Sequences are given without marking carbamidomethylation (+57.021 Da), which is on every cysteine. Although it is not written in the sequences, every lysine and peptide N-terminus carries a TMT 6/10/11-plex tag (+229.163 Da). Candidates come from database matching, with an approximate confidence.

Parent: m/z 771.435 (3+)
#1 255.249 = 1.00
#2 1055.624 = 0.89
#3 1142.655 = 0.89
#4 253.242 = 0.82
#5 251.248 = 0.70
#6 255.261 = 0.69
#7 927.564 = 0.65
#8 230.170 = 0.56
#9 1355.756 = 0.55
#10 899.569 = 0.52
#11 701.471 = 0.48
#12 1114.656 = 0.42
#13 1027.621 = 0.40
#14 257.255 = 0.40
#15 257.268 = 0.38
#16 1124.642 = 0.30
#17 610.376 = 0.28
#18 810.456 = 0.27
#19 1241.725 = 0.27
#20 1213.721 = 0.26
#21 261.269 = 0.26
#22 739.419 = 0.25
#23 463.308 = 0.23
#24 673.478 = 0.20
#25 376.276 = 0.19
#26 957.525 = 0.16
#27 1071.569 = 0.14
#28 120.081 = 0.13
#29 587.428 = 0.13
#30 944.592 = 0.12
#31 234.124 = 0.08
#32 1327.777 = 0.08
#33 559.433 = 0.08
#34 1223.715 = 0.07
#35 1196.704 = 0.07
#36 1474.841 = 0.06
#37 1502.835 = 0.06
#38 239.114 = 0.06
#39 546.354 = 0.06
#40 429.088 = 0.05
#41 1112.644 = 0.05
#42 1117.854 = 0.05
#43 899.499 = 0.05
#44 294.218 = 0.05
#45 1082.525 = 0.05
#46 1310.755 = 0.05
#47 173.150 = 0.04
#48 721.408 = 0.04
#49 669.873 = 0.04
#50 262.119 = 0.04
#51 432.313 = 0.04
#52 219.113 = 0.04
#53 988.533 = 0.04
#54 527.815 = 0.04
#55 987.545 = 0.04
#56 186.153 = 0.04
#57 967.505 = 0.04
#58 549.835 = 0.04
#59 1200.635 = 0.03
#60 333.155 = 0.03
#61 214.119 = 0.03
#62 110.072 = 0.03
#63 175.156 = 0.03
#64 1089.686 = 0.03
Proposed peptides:
- KNPEQSVNFAEFSK: 99%
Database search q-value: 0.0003
Protein: HMG box domain-containing protein (A0A3Q2EIJ4)
Location: 30-43
Measured neutral mass: 2311.283 Da
Assignments:
120.081	F immonium
214.119	int(VN)
219.113	int(FA)
230.170	tag ion
234.124	int(NF-CO)
262.119	int(NF)
294.218	b1^2
333.155	int(NFA)
376.276	y1
463.308	y2
559.433	a1
587.428	b1
610.376	y3
669.873	b8-NH3^2
673.478	a2
701.471	b2
721.408	y4-H2O
739.419	y4
810.456	y5
899.569	a4
927.564	b4
957.525	y6
1055.624	b5
1071.569	y7
1114.656	a6
1124.642	b6-H2O
1142.655	b6
1223.715	b7-H2O
1241.725	b7
1327.777	a8
1355.756	b8
1474.841	a9
1502.835	b9

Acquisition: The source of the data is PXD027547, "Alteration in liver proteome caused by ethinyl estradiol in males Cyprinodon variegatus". The sample was obtained from Cyprinodon variegatus. Sample details: run type: fraction series; material: liver; sex: male; TMT mix: 5 ethinyl estradiol 100 ng/L pools and 5 solvent control (DMSO) pools; time: 7 days exposure. For digestion, trypsin was used. Spectra were acquired on LTQ Orbitrap Elite.